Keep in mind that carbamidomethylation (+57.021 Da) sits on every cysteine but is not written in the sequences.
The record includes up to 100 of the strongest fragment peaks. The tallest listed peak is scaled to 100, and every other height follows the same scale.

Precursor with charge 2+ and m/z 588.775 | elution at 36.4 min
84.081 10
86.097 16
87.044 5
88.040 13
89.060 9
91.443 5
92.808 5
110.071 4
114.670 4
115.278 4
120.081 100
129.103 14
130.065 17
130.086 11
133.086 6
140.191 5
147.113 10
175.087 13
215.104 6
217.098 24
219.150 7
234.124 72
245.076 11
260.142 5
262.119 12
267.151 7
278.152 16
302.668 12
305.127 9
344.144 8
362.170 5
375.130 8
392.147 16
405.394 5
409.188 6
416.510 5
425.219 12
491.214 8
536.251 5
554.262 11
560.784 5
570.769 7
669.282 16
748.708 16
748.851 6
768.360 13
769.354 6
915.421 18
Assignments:
mz,ion
147.113,y1 +K
278.152,y2 +M
425.219,y3 +F
554.262,y4 +E
669.282,y5 +D
768.360,y6 +V
915.421,y7 +F
262.119,b2 +NF
409.188,b3 +F
129.103,y1-H2O
130.086,y1-NH3
260.142,y2-H2O
536.251,y4-H2O
234.124,a2
215.104,int. VD
245.076,int. DE
344.144,int. VDE
362.170,int. FVD
491.214,int. FVDE
84.081,immonium K-NH3
88.040,immonium D
120.081,immonium F
Sequences that fit:
  NFFVDEFMK, 99%
Elemental formula: C56H77N11O15S
Calculated mass: 1175.5321 Da
Matched intensity: 63%
From protein: Exported protein 3 (PF3D7_1024800, Q8IJF6)
Organism: Plasmodium falciparum
Precursor neutral mass: 1175.535 Da

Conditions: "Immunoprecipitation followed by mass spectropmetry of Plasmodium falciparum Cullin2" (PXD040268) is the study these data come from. Species: Plasmodium falciparum 3D7. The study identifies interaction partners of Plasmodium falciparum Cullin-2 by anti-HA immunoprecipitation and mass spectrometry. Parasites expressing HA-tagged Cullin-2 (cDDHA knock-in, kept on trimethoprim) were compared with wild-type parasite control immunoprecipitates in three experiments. Sample details: material: asexual blood-stage parasites (saponin-isolated); extract: anti-HA immunoprecipitate. Enzymatic digestion was performed using trypsin. Instrument: Q Exactive HF (fragmentation by HCD).